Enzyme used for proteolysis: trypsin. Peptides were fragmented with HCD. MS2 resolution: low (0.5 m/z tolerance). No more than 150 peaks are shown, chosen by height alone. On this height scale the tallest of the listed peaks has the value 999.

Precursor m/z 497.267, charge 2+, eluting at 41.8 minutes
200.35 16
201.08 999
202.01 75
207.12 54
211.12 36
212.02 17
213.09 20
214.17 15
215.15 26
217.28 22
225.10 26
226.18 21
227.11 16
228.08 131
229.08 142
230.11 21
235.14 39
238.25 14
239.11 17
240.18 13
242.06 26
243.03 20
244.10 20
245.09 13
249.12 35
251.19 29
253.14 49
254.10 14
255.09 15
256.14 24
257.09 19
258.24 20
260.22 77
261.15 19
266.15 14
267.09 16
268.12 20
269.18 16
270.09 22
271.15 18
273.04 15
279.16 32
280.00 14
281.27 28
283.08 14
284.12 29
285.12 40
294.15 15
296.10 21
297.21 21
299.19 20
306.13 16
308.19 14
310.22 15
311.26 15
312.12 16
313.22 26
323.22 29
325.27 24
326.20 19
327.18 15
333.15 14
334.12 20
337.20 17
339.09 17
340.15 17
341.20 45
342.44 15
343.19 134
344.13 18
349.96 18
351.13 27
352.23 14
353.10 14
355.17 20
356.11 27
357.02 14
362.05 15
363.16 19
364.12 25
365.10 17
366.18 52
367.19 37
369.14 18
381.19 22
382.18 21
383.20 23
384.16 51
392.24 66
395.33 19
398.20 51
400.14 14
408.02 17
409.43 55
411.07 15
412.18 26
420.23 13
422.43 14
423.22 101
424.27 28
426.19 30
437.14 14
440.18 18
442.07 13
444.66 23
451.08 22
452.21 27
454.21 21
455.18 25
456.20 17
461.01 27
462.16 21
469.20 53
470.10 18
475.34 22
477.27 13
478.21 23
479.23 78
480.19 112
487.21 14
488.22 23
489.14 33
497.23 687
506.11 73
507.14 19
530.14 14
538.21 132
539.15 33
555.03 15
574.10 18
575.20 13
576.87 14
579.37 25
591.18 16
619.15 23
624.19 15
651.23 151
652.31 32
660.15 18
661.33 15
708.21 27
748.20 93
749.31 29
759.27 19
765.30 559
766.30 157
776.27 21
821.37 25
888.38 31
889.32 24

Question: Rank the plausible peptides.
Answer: DINLDYLK, 99%

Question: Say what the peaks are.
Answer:
a2 201.08
y6 765.30
y6 isotope 766.30
y5 651.23
b2 229.08
b3 343.19
y4 538.21
y3 423.22
y6-NH3 748.20
y2 260.22
b2-H2O 211.12
y4 isotope 539.15
y5 isotope 652.31
y6-NH3 isotope 749.31
y3 isotope 424.27

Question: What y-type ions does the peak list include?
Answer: y2, y3, y4, y5 and y6.

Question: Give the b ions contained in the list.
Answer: b2 and b3.

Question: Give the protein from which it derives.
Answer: Uncharacterized protein YdjG (ydjG, O34434), residues 179 to 186.

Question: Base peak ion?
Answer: The annotation at m/z 201.08 is a2, which stands for the first 2 residues (DI), charge 1+, minus CO.